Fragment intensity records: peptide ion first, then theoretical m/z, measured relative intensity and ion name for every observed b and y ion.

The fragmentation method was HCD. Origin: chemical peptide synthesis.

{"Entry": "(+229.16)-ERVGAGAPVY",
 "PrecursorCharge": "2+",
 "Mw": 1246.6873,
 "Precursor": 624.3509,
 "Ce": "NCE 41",
 "mz": [182.081, 281.150, 359.213, 371.724, 378.202, 400.235, 435.753, 484.280, 515.314, 533.814, 671.404, 742.441, 799.462, 870.500, 889.489, 967.552],
 "intensity": [263, 147, 147, 63, 168, 579, 599, 915, 116, 63, 53, 137, 789, 999, 95, 53],
 "ion": ["y1", "y2", "b1", "b5++", "y3", "b6++", "b7++", "b8++", "b2", "b9++", "b4", "b5", "b6", "b7", "y9", "b8"]}

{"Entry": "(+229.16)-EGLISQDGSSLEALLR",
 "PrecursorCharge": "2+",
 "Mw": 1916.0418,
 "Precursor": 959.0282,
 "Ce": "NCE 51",
 "mz": [175.119, 288.203, 359.213, 401.287, 416.234, 472.324, 529.318, 601.367, 642.402, 714.451, 729.434, 857.493, 945.536, 972.520, 1029.541, 1116.573],
 "intensity": [689, 90, 659, 40, 999, 170, 899, 20, 420, 20, 120, 40, 80, 80, 40, 20],
 "ion": ["y1", "y2", "b1", "y3", "b2", "y4", "b3", "y5", "b4", "y6", "b5", "b6", "y9", "b7", "b8", "b9"]}

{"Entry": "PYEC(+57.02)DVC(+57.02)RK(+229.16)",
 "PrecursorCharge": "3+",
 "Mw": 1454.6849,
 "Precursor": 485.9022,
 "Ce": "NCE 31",
 "mz": [261.123, 376.276, 390.166, 396.242, 453.755, 533.770, 598.292, 665.224, 679.823],
 "intensity": [100, 50, 20, 190, 40, 190, 669, 20, 999],
 "ion": ["b2", "y1", "b3", "y4++", "y5++", "y6++", "y7++", "b5", "y8++"]}

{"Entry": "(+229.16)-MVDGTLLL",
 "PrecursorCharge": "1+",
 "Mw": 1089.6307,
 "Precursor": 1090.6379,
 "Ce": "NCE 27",
 "mz": [361.211, 460.279, 575.306, 632.328, 730.435, 733.375, 846.459, 959.543],
 "intensity": [190, 280, 959, 120, 20, 470, 859, 999],
 "ion": ["b1", "b2", "b3", "b4", "y7", "b5", "b6", "b7"]}

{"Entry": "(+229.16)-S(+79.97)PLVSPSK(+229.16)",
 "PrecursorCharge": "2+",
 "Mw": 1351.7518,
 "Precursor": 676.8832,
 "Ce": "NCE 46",
 "mz": [376.276, 397.169, 463.308, 560.361, 607.305, 647.393, 746.461, 859.545, 956.598],
 "intensity": [599, 480, 210, 999, 30, 689, 190, 30, 100],
 "ion": ["y1", "b1", "y2", "y3", "b3", "y4", "y5", "y6", "y7"]}

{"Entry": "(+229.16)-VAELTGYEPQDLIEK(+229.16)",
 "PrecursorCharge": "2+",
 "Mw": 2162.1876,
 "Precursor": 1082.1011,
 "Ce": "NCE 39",
 "mz": [329.239, 376.276, 400.276, 505.318, 529.318, 618.402, 642.402, 731.486, 743.450, 800.472, 846.513, 963.535, 974.572, 1071.625, 1092.578, 1200.667, 1363.731, 1420.752, 1432.716],
 "intensity": [899, 879, 539, 529, 999, 210, 360, 330, 210, 230, 90, 200, 20, 380, 300, 50, 10, 30, 30],
 "ion": ["b1", "y1", "b2", "y2", "b3", "y3", "b4", "y4", "b5", "b6", "y5", "b7", "y6", "y7", "b8", "y8", "y9", "y10", "b11"]}

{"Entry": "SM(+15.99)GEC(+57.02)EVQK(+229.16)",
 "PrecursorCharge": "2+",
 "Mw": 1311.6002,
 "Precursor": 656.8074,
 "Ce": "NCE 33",
 "mz": [235.075, 292.096, 376.276, 421.139, 446.742, 504.334, 539.774, 581.169, 603.403, 613.291, 710.212, 732.445, 809.280, 892.476, 937.339, 1021.519, 1078.540],
 "intensity": [340, 160, 559, 190, 60, 999, 30, 40, 529, 30, 70, 360, 40, 509, 20, 60, 420],
 "ion": ["b2", "b3", "y1", "b4", "y5++", "y2", "y7++", "b5", "y3", "y8++", "b6", "y4", "b7", "y5", "b8", "y6", "y7"]}

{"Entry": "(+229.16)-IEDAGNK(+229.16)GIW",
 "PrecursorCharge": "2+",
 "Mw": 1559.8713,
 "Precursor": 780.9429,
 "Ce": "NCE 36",
 "mz": [205.097, 343.254, 472.297, 587.324, 593.845, 622.356, 658.361, 678.898, 715.382, 732.461, 829.425, 903.525, 974.562, 1089.589, 1218.632],
 "intensity": [20, 320, 280, 999, 220, 579, 220, 320, 160, 160, 230, 180, 569, 290, 330],
 "ion": ["y1", "b1", "b2", "b3", "b7++", "b8++", "b4", "b9++", "b5", "y4", "b6", "y6", "y7", "y8", "y9"]}

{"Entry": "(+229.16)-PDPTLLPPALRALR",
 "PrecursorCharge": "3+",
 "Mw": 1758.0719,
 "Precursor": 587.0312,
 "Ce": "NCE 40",
 "mz": [175.119, 288.203, 314.716, 359.240, 398.761, 442.250, 447.288, 503.830, 515.341, 539.303, 560.372, 610.896, 628.425, 640.350, 659.422, 699.462, 700.927, 753.434, 792.987, 796.515, 866.518, 893.568, 1006.652, 1119.736, 1220.784, 1317.837],
 "intensity": [310, 20, 20, 60, 90, 999, 480, 40, 20, 50, 20, 20, 10, 430, 450, 20, 20, 480, 20, 170, 150, 460, 60, 20, 10, 20],
 "ion": ["y1", "y2", "y5++", "y3", "y7++", "b2", "y8++", "y9++", "y4", "b3", "y10++", "y11++", "y5", "b4", "y12++", "y6", "b11++", "b5", "b13++", "y7", "b6", "y8", "y9", "y10", "y11", "y12"]}